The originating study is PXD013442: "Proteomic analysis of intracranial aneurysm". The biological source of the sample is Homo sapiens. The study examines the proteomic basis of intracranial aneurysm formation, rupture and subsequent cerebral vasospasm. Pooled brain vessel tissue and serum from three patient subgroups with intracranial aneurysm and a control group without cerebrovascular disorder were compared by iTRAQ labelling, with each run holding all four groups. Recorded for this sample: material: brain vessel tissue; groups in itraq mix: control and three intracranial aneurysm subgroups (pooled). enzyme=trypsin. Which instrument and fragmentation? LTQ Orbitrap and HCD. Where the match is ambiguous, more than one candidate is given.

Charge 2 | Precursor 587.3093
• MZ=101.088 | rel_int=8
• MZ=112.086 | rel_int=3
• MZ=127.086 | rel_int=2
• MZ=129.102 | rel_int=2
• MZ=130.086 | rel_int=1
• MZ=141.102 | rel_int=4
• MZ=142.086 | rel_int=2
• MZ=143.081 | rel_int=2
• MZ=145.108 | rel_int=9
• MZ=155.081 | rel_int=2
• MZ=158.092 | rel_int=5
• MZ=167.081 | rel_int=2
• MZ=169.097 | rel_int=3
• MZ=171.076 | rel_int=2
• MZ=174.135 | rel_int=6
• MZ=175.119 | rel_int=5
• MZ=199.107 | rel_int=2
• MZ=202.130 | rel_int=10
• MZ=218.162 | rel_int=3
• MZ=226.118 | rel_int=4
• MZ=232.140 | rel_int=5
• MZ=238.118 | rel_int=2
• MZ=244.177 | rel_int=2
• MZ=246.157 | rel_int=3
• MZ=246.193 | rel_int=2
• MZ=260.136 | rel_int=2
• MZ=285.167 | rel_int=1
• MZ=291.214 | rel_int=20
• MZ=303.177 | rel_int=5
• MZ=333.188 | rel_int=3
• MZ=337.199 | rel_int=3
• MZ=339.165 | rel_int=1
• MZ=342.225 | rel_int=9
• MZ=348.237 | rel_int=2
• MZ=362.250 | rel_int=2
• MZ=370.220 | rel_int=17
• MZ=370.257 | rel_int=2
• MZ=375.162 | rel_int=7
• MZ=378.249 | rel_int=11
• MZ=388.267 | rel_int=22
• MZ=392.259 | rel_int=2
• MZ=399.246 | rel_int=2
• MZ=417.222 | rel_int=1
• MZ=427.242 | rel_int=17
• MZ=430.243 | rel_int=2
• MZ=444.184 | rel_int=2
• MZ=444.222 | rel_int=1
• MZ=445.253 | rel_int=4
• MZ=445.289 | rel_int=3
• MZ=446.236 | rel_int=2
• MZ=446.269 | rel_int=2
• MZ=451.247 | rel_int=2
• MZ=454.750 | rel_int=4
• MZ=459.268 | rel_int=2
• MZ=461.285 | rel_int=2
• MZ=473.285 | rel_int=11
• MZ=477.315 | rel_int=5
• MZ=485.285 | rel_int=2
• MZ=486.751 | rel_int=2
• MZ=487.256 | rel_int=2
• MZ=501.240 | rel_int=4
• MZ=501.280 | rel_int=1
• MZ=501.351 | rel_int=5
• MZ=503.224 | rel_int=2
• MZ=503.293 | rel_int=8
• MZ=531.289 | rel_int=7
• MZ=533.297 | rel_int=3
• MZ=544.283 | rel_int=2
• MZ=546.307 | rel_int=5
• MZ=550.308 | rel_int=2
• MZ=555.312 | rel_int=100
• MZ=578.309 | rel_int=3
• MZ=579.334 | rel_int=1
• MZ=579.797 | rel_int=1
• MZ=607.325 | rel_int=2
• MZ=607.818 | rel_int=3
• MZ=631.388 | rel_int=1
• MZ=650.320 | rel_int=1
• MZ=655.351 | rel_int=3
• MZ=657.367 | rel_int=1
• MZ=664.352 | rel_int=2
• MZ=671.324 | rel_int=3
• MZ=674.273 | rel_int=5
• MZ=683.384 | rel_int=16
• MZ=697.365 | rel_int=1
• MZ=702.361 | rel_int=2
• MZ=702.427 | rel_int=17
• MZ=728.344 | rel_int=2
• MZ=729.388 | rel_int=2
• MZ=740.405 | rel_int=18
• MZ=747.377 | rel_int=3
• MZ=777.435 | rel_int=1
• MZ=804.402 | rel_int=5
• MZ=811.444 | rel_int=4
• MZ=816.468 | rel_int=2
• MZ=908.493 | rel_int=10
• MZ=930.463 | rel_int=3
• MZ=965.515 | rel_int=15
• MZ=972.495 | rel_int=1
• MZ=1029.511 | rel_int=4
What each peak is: 112.086 [imm(R-NH3)], 145.108 [whole tag], 158.092 [y1-NH3], 174.135 [a1], 175.119 [y1], 202.130 [b1], 226.118 [internal PAG], 232.140 [y2], 333.188 [y3], 342.225 [a3], 370.220 [b3], 399.246 [a4], 427.242 [b4], 446.269 [y4], 454.750 [y10-CH4SO++], 485.285 [y5-H2O], 486.751 [y10++], 503.293 [y5], 555.312 [p-CH4SO++], 578.309 [p-H2O++], 650.320 [y6], 664.352 [b7-CH4SO], 671.324 [b6], 683.384 [y7-CH4SO], 728.344 [b7], 740.405 [y8-CH4SO], 747.377 [y7], 777.435 [b8-CH4SO], 804.402 [y8], 811.444 [y9-CH4SO], 908.493 [y10-CH4SO], 972.495 [y10]
Proposed peptide: (+144.10)-GPAGPM(+15.99)GLTGR (confidence 0.80); else (+144.10)-GPAGP(+15.99)MGLTGR (confidence 0.15)
The site of the modification is ambiguous.
Protein: Collagen alpha-1(V) chain (COL5A1, P20908)
Precursor neutral mass: 1172.604 Da